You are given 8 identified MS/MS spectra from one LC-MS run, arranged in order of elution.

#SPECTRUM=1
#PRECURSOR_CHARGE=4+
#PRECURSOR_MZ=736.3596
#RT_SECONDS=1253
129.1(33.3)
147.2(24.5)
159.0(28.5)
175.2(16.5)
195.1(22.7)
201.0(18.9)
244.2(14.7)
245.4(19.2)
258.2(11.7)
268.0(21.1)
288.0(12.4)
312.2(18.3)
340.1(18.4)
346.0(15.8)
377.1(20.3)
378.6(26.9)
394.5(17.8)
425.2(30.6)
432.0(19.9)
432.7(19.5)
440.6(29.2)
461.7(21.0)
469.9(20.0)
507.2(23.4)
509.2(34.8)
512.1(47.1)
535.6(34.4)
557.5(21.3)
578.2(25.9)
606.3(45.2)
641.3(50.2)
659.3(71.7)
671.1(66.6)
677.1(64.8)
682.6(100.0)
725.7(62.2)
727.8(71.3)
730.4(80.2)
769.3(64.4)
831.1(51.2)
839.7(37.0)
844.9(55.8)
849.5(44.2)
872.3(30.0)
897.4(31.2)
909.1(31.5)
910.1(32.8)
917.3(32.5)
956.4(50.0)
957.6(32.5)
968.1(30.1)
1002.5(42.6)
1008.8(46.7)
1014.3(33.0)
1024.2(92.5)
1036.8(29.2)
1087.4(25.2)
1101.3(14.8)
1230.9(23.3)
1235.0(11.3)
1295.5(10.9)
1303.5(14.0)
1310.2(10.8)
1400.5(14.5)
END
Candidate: LIREEYGRLHGFSEENDQQESLHR, confident, 99%
Mods: none
Elemental formula: C125H192N40O43
Intensity explained: 26%
Backbone bonds with an ion: 10 of 23
Observed mass: 2941.409 Da
Interpreted peaks:
682.6: b17+++
769.3: y6
844.9: b14++
641.3: y5 or b5
512.1: y4
606.3: b15+++
509.2: b8++
909.1: b15++
897.4: y7
425.2: y3
1087.4: b18++
507.2: y8++
312.2: y2
175.2: y1

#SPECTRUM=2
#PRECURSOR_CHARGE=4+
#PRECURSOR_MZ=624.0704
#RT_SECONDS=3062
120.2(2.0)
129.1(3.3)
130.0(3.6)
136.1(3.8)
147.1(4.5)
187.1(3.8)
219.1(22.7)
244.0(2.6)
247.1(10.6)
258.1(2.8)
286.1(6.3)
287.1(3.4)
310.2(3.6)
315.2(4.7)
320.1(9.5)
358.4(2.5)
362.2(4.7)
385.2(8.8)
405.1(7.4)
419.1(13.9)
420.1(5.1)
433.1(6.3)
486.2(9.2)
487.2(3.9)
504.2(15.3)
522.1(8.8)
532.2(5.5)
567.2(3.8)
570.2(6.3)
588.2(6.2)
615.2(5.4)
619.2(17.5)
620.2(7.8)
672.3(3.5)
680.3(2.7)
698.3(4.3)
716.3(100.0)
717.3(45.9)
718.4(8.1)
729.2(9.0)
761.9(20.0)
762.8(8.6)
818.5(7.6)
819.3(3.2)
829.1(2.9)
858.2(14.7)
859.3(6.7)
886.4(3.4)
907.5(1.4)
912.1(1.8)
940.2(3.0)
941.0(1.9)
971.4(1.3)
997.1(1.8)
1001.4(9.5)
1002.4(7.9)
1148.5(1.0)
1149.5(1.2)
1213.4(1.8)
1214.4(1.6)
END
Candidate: RVTEEGGELSNEERNLLSVAYK, confident, 98%
Mods: none
Elemental formula: C105H173N31O39
Intensity explained: 42%
Backbone bonds with an ion: 11 of 21
Observed mass: 2492.252 Da
Interpreted peaks:
716.3: b13++
761.9: y13++
858.2: b8
486.2: b4
729.2: b7
818.5: y14++
859.3: b8 isotope
532.2: y9++
615.2: b5
147.1: y1
487.2: b4 isotope
567.2: y5
136.1: immonium Y
310.2: y2
130.0: y1-NH3
672.3: b6
940.2: y17++
680.3: y6
971.4: b9

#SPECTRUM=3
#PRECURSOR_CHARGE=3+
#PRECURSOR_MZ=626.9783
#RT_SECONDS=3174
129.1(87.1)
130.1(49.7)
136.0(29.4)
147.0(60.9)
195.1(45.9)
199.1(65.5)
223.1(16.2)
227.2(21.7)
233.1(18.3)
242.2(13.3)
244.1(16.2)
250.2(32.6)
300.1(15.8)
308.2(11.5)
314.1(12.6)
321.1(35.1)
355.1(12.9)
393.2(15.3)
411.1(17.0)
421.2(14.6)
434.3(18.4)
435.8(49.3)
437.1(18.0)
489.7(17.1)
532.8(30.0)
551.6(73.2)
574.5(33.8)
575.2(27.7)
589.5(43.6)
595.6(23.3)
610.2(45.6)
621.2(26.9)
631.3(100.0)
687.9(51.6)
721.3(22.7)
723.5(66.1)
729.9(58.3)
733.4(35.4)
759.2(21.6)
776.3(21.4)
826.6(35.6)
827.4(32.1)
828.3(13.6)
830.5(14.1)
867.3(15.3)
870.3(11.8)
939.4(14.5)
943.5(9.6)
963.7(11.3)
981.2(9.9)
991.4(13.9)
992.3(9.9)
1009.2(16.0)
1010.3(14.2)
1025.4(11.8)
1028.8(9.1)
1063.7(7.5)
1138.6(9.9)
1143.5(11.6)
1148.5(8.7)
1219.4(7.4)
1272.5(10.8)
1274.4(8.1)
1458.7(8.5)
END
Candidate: LLGHWEDSAHDLAIACK, confident, 99%
Mods: none
Elemental formula: C83H127N23O25S
Intensity explained: 60%
Backbone bonds with an ion: 14 of 16
Observed mass: 1877.913 Da
Interpreted peaks:
631.3: b11++
129.1: y1-H2O
551.6: y15+++
723.5: b13++
199.1: a2
147.0: y1
729.9: y13++
687.9: b12++
435.8: y8++
589.5: y16+++
826.6: y15++
733.4: y7
321.1: y3
250.2: y2
532.8: y14+++
621.2: parent-H2O+++
227.2: b2
434.3: y4
233.1: y2-NH3
393.2: a4
867.3: b16++
421.2: b4
991.4: b9-H2O
870.3: y8
1143.5: y11
1272.5: y12
992.3: b9-H2O isotope
1458.7: y13

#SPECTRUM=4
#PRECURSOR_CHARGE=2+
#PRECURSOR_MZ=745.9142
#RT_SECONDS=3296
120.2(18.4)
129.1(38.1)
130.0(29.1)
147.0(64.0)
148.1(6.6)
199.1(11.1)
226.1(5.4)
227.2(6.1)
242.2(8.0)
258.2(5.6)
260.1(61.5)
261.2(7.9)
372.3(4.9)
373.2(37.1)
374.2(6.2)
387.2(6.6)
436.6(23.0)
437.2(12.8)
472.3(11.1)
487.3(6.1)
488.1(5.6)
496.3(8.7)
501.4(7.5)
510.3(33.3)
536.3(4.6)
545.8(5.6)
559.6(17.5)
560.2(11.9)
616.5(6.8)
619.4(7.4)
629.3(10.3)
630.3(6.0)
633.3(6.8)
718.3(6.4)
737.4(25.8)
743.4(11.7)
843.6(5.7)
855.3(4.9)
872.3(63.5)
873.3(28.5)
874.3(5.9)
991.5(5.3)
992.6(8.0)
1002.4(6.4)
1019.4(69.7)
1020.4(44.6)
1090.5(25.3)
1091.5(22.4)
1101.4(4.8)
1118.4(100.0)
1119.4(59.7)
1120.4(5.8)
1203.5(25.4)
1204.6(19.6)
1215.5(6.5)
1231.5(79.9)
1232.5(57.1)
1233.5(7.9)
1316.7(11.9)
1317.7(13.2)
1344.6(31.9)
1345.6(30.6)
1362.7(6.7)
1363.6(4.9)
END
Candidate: RTELENEFVLLK, confident, 99%
Mods: none
Elemental formula: C67H111N17O21
Intensity explained: 79%
Backbone bonds with an ion: 10 of 11
Observed mass: 1489.814 Da
Interpreted peaks:
1118.4: b9
1231.5: b10
1019.4: b8
147.0: y1
872.3: b7
260.1: y2
1119.4: b9 isotope
1232.5: b10 isotope
1020.4: b8 isotope
129.1: a1
373.2: y3
510.3: b8++
1344.6: b11
1345.6: b11 isotope
873.3: b7 isotope
1203.5: a10
1090.5: a9
436.6: b7++
559.6: b9++
1317.7: y11-NH3
1316.7: y11-H2O or a11
743.4: b6
472.3: y4
629.3: b5
496.3: y8++
242.2: y2-H2O
619.4: y5
387.2: b3
1215.5: y10-H2O
1002.4: b8-NH3
374.2: y3 isotope
487.3: y8-H2O++
258.2: b2
991.5: y8
855.3: b7-NH3
1101.4: b9-NH3

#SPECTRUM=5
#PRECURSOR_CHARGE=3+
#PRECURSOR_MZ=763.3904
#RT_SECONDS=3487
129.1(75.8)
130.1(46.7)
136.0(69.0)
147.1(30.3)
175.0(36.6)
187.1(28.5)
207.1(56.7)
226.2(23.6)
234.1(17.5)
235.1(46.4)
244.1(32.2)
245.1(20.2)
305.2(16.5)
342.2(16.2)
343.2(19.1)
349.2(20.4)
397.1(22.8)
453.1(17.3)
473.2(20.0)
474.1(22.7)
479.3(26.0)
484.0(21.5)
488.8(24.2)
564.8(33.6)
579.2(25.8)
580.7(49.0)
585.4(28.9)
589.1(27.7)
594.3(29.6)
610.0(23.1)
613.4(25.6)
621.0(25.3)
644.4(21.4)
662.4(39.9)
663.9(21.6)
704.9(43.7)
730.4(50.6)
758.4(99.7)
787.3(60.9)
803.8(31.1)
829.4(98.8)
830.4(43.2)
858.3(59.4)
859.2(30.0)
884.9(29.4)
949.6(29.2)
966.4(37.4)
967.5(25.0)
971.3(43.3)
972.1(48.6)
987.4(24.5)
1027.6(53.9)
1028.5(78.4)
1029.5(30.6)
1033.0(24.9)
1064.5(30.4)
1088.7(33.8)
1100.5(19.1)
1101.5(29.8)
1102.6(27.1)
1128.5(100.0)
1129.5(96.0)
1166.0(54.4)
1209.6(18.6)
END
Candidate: AYIDSFRFGAPPHAGGGIGLER, probable, 90%
Mods: none
Elemental formula: C104H154N30O29
Intensity explained: 41%
Backbone bonds with an ion: 11 of 21
Observed mass: 2287.149 Da
Interpreted peaks:
1128.5: b10
758.4: y8
829.4: y9
136.0: immonium Y
207.1: a2
1027.6: y20++
730.4: b13++
580.7: y12++
235.1: b2
971.3: y19++
830.4: y9 isotope
966.4: y10
175.0: y1
564.8: b10++
479.3: y15+++
613.4: b11++
967.5: y10 isotope
474.1: y4
484.0: y10++
644.4: y6
349.2: b6++ or y11-H2O+++

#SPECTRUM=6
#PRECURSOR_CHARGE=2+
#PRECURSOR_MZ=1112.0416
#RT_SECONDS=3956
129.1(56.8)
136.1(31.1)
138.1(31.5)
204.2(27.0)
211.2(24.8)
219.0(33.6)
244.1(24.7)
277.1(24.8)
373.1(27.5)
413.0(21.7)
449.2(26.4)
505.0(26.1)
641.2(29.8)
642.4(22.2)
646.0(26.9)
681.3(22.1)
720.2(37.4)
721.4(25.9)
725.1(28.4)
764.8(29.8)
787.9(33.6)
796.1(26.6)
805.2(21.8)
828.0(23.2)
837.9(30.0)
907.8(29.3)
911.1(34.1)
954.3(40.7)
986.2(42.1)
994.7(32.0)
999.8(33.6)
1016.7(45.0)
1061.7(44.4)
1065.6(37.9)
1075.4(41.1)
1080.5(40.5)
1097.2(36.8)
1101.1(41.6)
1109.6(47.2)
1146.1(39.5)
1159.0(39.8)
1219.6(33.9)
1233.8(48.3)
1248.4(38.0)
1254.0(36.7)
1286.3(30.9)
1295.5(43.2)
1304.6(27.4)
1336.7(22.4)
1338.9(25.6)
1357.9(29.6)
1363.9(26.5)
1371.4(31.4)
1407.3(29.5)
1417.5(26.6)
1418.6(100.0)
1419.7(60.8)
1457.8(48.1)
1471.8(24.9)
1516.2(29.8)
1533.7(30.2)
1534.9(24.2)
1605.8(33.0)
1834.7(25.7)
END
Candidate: M[Oxidation]ATEVAADPLGDEWKGYVVR, probable, 90%
Mods: oxidation on M1
Elemental formula: C98H151N25O32S
Intensity explained: 18%
Backbone bonds with an ion: 6 of 19
Observed mass: 2222.069 Da
Interpreted peaks:
1418.6: y12
1419.7: y12 isotope
219.0: b2
136.1: immonium Y
1533.7: y13
373.1: y3
1304.6: y11-NH3
449.2: b4
721.4: y6
805.2: b8

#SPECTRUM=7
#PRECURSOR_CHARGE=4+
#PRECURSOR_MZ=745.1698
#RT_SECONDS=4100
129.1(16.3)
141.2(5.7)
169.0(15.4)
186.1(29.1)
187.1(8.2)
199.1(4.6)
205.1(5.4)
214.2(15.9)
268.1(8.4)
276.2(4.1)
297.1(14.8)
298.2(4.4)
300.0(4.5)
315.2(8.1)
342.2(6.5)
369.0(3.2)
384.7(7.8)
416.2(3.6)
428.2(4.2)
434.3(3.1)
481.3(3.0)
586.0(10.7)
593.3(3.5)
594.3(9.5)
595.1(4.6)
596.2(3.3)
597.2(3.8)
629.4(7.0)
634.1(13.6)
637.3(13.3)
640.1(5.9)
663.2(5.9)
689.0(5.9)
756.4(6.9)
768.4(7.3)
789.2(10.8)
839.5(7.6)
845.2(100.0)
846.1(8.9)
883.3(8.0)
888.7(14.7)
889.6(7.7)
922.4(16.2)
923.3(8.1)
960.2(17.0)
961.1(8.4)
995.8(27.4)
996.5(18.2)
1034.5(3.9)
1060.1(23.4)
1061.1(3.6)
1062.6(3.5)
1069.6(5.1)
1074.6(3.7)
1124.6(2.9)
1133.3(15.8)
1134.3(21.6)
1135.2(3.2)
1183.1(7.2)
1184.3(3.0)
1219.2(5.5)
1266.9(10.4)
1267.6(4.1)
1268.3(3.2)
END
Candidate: NVTMPAVFKAPIRPDIVNFVHTNLRK, probable, 90%
Mods: none
Elemental formula: C136H221N39O34S
Intensity explained: 55%
Backbone bonds with an ion: 11 of 25
Observed mass: 2976.650 Da
Interpreted peaks:
845.2: y22+++
186.1: a2
995.8: y17++
1060.1: y18++
996.5: y8-H2O
960.2: y16++
129.1: y1-H2O
922.4: y24+++
214.2: b2
1133.3: y19++
297.1: b3-H2O
888.7: y23+++
789.2: y20+++
1266.9: y22++
315.2: b3
384.7: y6++
428.2: b4-H2O
416.2: y3
434.3: y7++

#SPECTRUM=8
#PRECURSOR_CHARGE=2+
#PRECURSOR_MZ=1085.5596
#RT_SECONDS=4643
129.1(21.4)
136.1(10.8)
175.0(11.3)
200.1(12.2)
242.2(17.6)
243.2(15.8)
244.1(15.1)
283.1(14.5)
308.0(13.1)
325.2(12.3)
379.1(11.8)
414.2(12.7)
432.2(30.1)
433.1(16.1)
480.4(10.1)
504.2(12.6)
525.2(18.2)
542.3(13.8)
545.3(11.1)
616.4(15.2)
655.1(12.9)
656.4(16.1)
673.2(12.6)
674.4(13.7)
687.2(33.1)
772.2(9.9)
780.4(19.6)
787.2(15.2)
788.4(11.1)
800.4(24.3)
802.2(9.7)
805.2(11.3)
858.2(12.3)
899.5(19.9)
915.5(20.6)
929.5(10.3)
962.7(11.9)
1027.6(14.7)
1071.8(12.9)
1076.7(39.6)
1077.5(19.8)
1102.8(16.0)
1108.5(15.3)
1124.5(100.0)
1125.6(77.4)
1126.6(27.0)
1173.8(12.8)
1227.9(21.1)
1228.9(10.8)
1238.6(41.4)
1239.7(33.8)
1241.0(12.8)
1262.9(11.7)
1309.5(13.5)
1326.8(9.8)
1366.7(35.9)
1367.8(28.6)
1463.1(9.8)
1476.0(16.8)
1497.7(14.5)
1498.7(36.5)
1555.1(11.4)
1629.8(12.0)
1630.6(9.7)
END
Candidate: QLTAQMMQNPQVLAALQER, confident, 99%
Mods: none
Elemental formula: C91H156N28O29S2
Intensity explained: 53%
Backbone bonds with an ion: 15 of 18
Observed mass: 2169.105 Da
Interpreted peaks:
1124.5: y10
1125.6: y10 isotope
1238.6: y11
1076.7: parent-H2O++
1366.7: y12
1239.7: y11 isotope
687.2: y6
432.2: y3
1367.8: y12 isotope
800.4: y7
915.5: b8-NH3
899.5: y8
525.2: b5-NH3
242.2: b2
787.2: b7-NH3
616.4: y5
1027.6: y9
1497.7: y13
542.3: b5
414.2: b4
673.2: b6
325.2: b3-H2O
175.0: y1
545.3: y4

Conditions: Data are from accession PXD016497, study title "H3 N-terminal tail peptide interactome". The sample is from Xenopus laevis. Cleaved with trypsin. Precursors were fragmented using HCD; instrument: Orbitrap Fusion. MS2 resolution: low (0.5 m/z tolerance).